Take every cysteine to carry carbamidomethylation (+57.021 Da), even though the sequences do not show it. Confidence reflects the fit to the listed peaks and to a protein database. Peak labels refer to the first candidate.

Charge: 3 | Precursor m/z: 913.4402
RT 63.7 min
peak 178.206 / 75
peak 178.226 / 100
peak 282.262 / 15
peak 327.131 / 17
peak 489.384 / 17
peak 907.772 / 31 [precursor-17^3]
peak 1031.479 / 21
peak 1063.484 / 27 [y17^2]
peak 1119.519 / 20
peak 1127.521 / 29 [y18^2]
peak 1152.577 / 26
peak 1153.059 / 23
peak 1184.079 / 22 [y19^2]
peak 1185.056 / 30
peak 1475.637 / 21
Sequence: EK[GG]LQEEM[Oxidation]LQREEAENTLQSFR (0.60)

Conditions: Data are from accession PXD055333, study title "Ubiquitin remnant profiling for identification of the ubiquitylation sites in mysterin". Origin (species): Homo sapiens. Conditions of this sample: strain: HEK293T; material: cells; genotype: mysterin RING finger and ATPase mutant (H4014N/K2426A/K2775A) overexpression; extract: K-ε-GG ubiquitin remnant peptide enrichment. Digestion protease: trypsin. Instrument = Orbitrap Fusion Lumos; fragmentation = HCD.